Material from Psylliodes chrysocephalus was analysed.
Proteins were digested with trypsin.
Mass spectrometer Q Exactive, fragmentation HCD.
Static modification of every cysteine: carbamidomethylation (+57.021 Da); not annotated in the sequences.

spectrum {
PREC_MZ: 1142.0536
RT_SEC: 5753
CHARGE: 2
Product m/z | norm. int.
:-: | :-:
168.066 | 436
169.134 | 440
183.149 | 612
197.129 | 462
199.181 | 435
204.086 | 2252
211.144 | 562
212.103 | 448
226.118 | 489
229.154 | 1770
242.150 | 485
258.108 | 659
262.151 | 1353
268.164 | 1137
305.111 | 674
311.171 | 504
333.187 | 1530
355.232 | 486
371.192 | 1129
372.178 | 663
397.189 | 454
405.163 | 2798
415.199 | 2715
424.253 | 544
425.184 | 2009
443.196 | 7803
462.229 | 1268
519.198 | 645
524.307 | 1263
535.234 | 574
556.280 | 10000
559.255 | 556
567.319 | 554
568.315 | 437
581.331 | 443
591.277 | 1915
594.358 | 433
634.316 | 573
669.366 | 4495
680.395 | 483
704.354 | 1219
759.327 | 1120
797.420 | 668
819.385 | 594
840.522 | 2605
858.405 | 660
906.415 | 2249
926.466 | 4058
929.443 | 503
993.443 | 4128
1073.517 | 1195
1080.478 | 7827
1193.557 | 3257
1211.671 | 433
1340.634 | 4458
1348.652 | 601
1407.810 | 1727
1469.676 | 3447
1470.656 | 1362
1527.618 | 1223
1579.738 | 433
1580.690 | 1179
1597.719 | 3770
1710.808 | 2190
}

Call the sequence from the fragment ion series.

The 2+ precursor at m/z 1142.0536 corresponds to a neutral mass of 2282.093 Da.

y ladder, read from the C-terminal end, beginning with water plus a proton (19.018):
y2 262.151: +243.133 = a gap that fits D + K, or R + S (order open)
y3 333.187: +71.036 = A
y4 462.229: +129.042 = E
y5 591.277: +129.048 = E
y6 704.354: +113.077 = L/I
y7 819.385: +115.031 = D
y8 906.415: +87.030 = S
y9 993.443: +87.028 = S
y10 1080.478: +87.035 = S
y11 1193.557: +113.079 = L/I
y12 1340.634: +147.077 = F
y13 1469.676: +129.042 = E
y14 1597.719: +128.043 = Q
y15 1710.808: +113.089 = L/I
Between the last y ion and the whole peptide (MH+): 572.29 = an unassigned stretch

These steps get as far as [572.29 Da]LQEFLSSSDLEEA[243.133 Da], leaving the gaps open. Read L as L or I.

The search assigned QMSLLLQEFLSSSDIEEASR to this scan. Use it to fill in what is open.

QMSLL accounts for the 572.29 gap (calc. 572.299).
SR accounts for the 243.133 gap (calc. 243.133).
Whole peptide: calculated 2282.110 Da, measured 2282.093.

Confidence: probable, 90%
Ion assignments:
242.150  internal LQ
258.108  internal QE
262.151  y2
333.187  y3
355.232  internal LLQ
371.192  internal LQE
372.178  internal IEE
443.196  b4-NH3
462.229  y4
556.280  b5-NH3
591.277  y5
669.366  b6-NH3
704.354  y6
797.420  b7-NH3
819.385  y7
906.415  y8
926.466  b8-NH3
993.443  y9
1073.517  b9-NH3
1080.478  y10
1193.557  y11
1340.634  y12
1469.676  y13
1579.738  b14
1580.690  y14-NH3
1597.719  y14
1710.808  y15